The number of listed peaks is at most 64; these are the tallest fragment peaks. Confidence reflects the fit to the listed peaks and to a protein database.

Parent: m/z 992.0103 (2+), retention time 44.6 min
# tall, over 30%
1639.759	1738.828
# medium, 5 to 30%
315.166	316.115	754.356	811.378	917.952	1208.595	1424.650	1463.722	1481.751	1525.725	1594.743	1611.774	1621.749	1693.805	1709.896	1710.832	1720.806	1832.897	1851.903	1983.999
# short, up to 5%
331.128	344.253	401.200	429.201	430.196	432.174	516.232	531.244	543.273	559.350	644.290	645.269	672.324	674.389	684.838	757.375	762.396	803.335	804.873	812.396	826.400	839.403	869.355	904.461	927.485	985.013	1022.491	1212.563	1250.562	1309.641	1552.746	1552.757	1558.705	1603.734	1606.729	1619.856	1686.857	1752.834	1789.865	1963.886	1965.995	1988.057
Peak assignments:
1738.828 → b16
1639.759 → b15
1621.749 → b15-H2O
1851.903 → b17
1720.806 → b16-H2O
811.378 → b15-H2O^2
1525.725 → b14
1710.832 → a16
754.356 → b14-H2O^2
1611.774 → a15
315.166 → QSV internal
1208.595 → b11
316.115 → b3
917.952 → b17-NH3^2
1309.641 → b12
757.375 → b7
331.128 → DTN internal
516.232 → b5
559.350 → y5
644.290 → b6
429.201 → b4
432.174 → TDTN internal
1022.491 → b9
344.253 → y3
430.196 → DTNV internal
Likeliest peptide: DAEISQIHQSVTDTNVIL
Estimated probability: 0.99
PTMs: none
Elemental formula: C84H139N23O32
Calculated mass: 1981.9956 Da
Precursor mass error: +5.2 ppm
Share of listed intensity explained: 68%
Bond coverage: 13 of 17
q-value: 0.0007
Measured neutral mass: 1982.006 Da
Residues the ladder does not order: D1-E3, H8-Q9, S10-V11

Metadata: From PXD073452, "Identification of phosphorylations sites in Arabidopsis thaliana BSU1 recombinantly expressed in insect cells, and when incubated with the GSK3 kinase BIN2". Organism(s): Arabidopsis thaliana. The study maps in vitro phosphorylation sites of the Arabidopsis phosphatase BSU1 (Kelch domain, phosphatase domain and full-length protein) expressed in baculovirus-infected insect cells. The proteins were analysed alone (control) or after incubation with the GSK3 kinase BIN2 expressed in E. coli, with ATP and MgCl2. The protease here was chymotrypsin.